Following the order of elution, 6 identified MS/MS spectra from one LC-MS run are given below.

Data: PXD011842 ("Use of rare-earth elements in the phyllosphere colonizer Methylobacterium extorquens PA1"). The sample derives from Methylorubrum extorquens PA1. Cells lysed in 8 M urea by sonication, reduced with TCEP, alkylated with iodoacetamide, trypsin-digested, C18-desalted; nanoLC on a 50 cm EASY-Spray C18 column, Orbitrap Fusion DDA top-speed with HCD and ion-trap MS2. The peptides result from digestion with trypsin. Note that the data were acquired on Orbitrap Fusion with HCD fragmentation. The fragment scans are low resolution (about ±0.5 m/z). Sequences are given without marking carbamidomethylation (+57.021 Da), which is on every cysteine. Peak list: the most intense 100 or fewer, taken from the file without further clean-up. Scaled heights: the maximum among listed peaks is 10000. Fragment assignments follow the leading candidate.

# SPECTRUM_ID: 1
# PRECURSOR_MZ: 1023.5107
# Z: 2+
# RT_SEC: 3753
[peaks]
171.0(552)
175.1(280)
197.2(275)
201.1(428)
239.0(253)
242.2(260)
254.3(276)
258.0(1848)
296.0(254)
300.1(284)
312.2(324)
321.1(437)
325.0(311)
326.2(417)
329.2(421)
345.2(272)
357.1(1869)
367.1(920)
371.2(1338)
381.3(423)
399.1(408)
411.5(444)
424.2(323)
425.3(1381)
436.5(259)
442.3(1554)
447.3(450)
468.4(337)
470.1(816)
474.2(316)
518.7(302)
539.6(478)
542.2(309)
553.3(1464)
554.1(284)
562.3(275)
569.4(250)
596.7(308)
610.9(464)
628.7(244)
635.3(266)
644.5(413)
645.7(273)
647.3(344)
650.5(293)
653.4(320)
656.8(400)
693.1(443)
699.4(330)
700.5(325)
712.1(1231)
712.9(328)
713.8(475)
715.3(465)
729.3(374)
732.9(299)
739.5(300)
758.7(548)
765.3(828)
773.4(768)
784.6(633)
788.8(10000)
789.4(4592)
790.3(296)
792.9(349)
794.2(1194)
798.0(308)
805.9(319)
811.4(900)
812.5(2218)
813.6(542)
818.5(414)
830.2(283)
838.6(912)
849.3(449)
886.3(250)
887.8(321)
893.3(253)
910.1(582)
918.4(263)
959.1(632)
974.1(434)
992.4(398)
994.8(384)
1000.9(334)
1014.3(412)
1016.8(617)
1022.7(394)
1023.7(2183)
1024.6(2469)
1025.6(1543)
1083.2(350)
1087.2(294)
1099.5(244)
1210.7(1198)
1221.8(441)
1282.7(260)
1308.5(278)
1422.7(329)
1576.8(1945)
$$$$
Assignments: 175.1 [y1], 345.2 [y3], 474.2 [y4], 644.5 [y6], 812.5 [y8], 1210.7 [y12], 1422.7 [y14], 712.1 [y14++], 1576.8 [y16], 788.8 [y16++], 838.6 [y17++], 171.0 [b2], 371.2 [b4], 470.1 [b5], 818.5 [b9-H2O], 442.3 [a5], 813.6 [y8 isotope]
Shortlist:
1. LGEAVPGPDGEPDPAAVEAVR - 0.99
PTMs: none | Precursor mass error: +0.1 ppm | Intensity explained: 34%

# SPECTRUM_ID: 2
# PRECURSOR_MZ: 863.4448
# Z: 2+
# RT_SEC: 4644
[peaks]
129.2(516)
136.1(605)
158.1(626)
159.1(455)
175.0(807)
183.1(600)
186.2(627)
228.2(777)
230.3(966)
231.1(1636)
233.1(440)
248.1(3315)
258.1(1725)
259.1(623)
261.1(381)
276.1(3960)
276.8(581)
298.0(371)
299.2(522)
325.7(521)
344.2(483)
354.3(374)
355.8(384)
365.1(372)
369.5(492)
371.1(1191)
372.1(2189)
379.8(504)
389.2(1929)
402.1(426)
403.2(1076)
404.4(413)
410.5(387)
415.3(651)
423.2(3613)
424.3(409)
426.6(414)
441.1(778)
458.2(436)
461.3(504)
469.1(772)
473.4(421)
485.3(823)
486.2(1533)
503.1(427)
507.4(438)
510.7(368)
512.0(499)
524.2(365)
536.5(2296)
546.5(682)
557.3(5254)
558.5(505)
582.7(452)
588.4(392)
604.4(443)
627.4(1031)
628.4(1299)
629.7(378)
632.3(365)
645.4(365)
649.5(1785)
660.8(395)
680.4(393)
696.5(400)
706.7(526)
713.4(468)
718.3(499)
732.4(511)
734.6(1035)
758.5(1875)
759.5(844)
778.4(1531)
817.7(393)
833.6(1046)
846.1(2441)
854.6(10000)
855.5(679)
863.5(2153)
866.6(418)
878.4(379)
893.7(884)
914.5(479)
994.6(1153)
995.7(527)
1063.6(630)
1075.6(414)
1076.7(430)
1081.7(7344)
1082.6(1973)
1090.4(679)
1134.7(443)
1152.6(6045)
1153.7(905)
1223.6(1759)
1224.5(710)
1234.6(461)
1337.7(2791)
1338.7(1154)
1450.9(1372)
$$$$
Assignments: 175.0 [y1], 423.2 [y3], 536.5 [y4], 649.5 [y5], 778.4 [y6], 893.7 [y7], 994.6 [y8], 1081.7 [y9], 1152.6 [y10], 1223.6 [y11], 1337.7 [y12], 389.2 [b3], 503.1 [b4], 645.4 [b6], 732.4 [b7], 833.6 [b8], 158.1 [y1-NH3], 1063.6 [y9-H2O], 1134.7 [y10-H2O], 371.1 [b3-H2O], 372.1 [b3-NH3], 485.3 [b4-H2O], 486.2 [b4-NH3], 557.3 [b5-NH3], 627.4 [b6-H2O], 628.4 [b6-NH3], 248.1 [a2], 258.1 [b2-H2O or y2-H2O], 276.1 [b2 or y2], 1450.9 [y13 or b13], 854.6 [precursor-H2O++], 424.3 [y3 isotope], 995.7 [y8 isotope], 1082.6 [y9 isotope], 1153.7 [y10 isotope], 1224.5 [y11 isotope], 1338.7 [y12 isotope]
Shortlist:
1. QFLNAASTDEIIFTR - 0.99
PTMs: none | Precursor mass error: +1.0 ppm | Intensity explained: 66%

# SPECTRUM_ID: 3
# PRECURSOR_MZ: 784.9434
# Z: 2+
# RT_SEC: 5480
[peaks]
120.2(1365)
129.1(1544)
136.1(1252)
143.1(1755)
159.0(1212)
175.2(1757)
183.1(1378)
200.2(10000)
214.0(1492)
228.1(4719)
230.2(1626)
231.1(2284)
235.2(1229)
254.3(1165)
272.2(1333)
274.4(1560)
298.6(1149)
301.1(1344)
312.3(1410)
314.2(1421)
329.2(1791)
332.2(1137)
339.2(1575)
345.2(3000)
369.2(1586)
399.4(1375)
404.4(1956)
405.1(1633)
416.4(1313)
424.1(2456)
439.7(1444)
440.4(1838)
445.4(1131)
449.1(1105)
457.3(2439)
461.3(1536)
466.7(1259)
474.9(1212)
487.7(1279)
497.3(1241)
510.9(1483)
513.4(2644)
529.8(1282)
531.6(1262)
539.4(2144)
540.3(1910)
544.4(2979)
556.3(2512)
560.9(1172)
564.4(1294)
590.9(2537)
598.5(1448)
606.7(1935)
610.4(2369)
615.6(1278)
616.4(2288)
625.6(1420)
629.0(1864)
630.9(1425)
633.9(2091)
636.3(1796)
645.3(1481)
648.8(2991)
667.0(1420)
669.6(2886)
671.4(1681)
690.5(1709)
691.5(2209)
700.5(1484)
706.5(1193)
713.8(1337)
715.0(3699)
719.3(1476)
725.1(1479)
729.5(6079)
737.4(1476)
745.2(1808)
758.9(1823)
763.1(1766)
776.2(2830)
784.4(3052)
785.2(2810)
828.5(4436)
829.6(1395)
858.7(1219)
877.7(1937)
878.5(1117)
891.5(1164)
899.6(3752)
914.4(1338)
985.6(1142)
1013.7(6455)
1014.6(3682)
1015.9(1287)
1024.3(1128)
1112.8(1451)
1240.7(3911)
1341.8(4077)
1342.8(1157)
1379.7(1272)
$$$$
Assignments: 175.2 [y1], 345.2 [y3], 416.4 [y4], 616.4 [y6], 729.5 [y7], 828.5 [y8], 899.6 [y9], 1013.7 [y10], 1112.8 [y11], 1240.7 [y13], 1341.8 [y14], 671.4 [y14++], 228.1 [b2], 329.2 [b3], 457.3 [b5], 556.3 [b6], 312.3 [b3-NH3], 369.2 [b4-NH3], 539.4 [b6-NH3], 200.2 [a2], 776.2 [precursor-H2O++], 829.6 [y8 isotope], 1014.6 [y10 isotope], 1342.8 [y14 isotope]
Shortlist:
1. NITGAVNAVIEAAGLR - 0.99
PTMs: none | Precursor mass error: +2.6 ppm | Intensity explained: 38%

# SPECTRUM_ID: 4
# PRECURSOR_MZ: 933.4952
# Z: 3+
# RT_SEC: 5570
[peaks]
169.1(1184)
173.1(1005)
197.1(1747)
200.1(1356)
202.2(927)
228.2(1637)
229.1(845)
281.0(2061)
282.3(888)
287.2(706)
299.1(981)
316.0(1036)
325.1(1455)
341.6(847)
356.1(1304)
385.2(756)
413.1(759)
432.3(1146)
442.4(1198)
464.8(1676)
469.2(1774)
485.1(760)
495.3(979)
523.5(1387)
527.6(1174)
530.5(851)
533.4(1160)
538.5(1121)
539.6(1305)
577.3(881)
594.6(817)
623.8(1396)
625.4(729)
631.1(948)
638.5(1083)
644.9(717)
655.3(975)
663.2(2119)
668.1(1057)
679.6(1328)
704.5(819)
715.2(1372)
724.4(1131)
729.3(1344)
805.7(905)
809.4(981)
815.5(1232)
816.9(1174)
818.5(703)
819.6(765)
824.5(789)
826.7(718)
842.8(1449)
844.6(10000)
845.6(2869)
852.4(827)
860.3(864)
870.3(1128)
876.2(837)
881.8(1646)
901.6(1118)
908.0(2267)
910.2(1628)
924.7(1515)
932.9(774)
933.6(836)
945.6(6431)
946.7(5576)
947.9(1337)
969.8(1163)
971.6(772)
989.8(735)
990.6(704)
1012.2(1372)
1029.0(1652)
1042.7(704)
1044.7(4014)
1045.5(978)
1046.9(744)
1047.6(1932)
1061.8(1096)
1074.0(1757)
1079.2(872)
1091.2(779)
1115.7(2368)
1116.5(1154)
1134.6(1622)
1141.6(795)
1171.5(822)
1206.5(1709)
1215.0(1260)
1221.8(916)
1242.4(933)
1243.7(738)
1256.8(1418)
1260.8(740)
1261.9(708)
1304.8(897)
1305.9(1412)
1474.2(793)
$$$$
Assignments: 577.3 [y5], 844.6 [y8], 945.6 [y9], 1044.7 [y10], 1115.7 [y11], 228.2 [b2], 1260.8 [b12], 679.6 [b13++], 842.8 [b16++], 287.2 [y2-NH3], 1042.7 [b10-NH3], 1243.7 [b12-NH3], 200.1 [a2], 845.6 [y8 isotope], 1045.5 [y10 isotope], 1116.5 [y11 isotope], 1261.9 [b12 isotope]
Shortlist:
1. NIAGLADQYLSNPVQVAVTPVATTAER - 0.99
PTMs: none | Precursor mass error: +1.0 ppm | Intensity explained: 28%

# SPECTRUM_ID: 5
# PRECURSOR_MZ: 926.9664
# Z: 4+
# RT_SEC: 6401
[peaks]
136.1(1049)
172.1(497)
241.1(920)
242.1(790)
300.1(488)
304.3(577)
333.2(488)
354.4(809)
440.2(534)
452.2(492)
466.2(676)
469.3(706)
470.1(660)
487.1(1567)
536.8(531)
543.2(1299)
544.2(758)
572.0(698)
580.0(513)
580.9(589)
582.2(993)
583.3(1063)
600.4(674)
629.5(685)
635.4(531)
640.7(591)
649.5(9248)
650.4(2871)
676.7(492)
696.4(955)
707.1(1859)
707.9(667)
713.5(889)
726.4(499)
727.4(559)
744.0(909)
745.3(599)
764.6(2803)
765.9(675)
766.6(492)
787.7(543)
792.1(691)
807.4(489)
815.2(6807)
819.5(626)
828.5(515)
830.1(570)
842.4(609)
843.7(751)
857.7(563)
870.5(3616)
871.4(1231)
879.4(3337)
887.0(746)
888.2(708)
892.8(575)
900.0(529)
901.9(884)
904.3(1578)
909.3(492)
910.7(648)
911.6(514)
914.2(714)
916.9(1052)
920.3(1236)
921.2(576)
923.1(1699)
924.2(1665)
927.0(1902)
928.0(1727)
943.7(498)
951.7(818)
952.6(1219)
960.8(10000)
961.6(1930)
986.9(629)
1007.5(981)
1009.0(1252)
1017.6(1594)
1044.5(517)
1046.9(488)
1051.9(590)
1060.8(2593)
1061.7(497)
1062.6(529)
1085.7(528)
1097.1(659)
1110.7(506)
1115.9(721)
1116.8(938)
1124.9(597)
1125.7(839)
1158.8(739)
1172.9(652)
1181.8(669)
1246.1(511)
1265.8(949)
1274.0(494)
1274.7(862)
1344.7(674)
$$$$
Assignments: 304.3 [y2], 943.7 [y8], 1085.7 [y10], 543.2 [y10++], 649.5 [y12++], 707.1 [y13++], 764.6 [y14++], 815.2 [y15++], 879.4 [y16++], 960.8 [y17++], 1060.8 [y19++], 172.1 [b2], 487.1 [b5], 600.4 [b6], 713.5 [b7], 1344.7 [b13], 241.1 [b3-H2O], 582.2 [b6-H2O], 583.3 [b6-NH3], 696.4 [b7-NH3], 842.4 [b8-H2O], 136.1 [Y immonium]
Shortlist:
1. NGSIDILFANIGELQSLYQTDDPDAAVAALREER - 0.99
PTMs: none | Precursor mass error: +1.0 ppm | Intensity explained: 43%

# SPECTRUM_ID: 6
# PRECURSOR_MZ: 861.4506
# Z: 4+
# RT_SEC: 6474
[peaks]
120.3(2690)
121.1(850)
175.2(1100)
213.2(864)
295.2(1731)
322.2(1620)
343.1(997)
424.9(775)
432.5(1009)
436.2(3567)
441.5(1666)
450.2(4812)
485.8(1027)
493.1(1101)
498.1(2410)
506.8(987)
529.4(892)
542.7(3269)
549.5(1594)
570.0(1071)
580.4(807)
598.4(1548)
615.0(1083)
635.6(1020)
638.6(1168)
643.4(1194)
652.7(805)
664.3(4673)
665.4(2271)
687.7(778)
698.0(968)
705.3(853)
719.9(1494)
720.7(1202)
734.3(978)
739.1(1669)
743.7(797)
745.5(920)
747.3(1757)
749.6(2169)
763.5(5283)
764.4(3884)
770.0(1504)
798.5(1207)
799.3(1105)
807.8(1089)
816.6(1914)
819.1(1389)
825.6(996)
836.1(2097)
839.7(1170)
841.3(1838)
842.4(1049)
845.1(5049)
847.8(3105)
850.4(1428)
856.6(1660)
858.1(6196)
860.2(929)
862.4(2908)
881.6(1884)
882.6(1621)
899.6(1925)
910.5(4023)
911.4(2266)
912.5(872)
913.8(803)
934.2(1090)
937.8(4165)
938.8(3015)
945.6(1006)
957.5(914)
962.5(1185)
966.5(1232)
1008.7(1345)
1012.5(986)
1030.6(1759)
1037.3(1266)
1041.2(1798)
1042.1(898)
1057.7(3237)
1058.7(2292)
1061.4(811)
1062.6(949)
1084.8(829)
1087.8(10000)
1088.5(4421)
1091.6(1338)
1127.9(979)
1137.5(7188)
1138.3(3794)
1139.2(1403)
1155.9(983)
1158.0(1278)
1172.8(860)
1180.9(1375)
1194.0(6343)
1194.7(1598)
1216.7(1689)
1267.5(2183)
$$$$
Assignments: 175.2 [y1], 322.2 [y2], 549.5 [y4], 664.3 [y5], 763.5 [y6], 910.5 [y7], 1057.7 [y8], 529.4 [y8++], 635.6 [y10++], 1180.9 [y19++], 798.5 [b8], 899.6 [b9], 450.2 [b9++], 542.7 [b11++], 937.8 [b17++], 1087.8 [b20++], 1137.5 [b21++], 1194.0 [b22++], 1267.5 [b23++], 745.5 [y6-H2O], 881.6 [b9-H2O], 1194.7 [b12-H2O], 120.3 [F immonium], 665.4 [y5 isotope], 911.4 [y7 isotope]
Shortlist:
1. SRVALTGLTIAEDFRDQGQDVLFFVDNIFR - 0.99
PTMs: none | Precursor mass error: +1.5 ppm | Intensity explained: 40%